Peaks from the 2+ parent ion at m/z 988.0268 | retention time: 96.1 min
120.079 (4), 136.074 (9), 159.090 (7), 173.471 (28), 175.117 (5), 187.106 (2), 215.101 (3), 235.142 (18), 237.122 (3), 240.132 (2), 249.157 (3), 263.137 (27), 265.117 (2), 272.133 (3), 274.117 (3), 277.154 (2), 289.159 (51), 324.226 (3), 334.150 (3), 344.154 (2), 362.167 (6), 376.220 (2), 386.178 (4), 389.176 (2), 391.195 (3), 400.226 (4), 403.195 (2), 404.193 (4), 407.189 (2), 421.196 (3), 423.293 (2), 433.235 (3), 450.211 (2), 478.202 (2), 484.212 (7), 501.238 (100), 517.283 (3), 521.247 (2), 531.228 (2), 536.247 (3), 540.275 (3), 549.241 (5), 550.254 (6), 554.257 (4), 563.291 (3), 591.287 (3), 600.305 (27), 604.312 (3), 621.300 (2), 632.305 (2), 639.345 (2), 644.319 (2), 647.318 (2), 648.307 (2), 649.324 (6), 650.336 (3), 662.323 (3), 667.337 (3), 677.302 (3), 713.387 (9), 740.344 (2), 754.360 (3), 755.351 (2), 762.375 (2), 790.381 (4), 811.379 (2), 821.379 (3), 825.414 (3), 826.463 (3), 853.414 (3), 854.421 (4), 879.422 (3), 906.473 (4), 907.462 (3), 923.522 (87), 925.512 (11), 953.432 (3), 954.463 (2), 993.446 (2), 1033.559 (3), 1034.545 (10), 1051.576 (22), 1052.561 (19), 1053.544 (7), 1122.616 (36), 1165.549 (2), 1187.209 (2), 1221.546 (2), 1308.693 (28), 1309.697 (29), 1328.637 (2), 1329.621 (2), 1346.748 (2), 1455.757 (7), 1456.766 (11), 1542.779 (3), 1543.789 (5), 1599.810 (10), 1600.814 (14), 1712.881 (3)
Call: VYIGSFWAQPLLVPDNR - high
Mods: none | Theoretical neutral mass: 1974.0363 Da | Matched intensity: 72% | Backbone bonds with an ion: 14 of 16 | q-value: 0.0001 | Measured neutral mass: 1974.039 Da | Residues whose order the peaks leave open: V1-Y2, P14-D15
Matched peaks:
* 501.238 = y4
* 923.522 = y8
* 289.159 = y2
* 1122.616 = y10
* 1309.697 = y11 isotope
* 1308.693 = y11
* 600.305 = y5
* 263.137 = b2
* 1051.576 = y9
* 235.142 = a2
* 1600.814 = y14 isotope
* 1456.766 = b13-H2O
* 1599.810 = y14
* 1034.545 = y9-NH3
* 136.074 = immonium Y
* 713.387 = y6
* 1455.757 = y12
* 159.090 = immonium W
* 484.212 = y4-NH3
* 649.324 = b6-H2O
* 175.117 = y1
* 1543.789 = y13 isotope
* 120.079 = immonium F
* 386.178 = y3-H2O
* 1033.559 = y9-H2O
* 324.226 = int. PLL
* 517.283 = y9-H2O++
* 667.337 = b6
* 249.157 = int. YI-CO
* 1712.881 = y15
* 334.150 = int. FW
* 272.133 = y2-NH3
* 1542.779 = y13
* 826.463 = y7
* 433.235 = b4
* 853.414 = b7
* 639.345 = a6
* 376.220 = b3
* 277.154 = int. YI
* 478.202 = int. GSFW
* 423.293 = int. PLLV

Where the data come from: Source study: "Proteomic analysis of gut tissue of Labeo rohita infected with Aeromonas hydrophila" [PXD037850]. The sample was taken from Labeo rohita. Sample conditions: material: intestine tissue; treatment: vehicle (PBS injection); time: 48 hours post infection. Digestion protease: trypsin. Note that the data were acquired on Orbitrap Fusion with HCD fragmentation.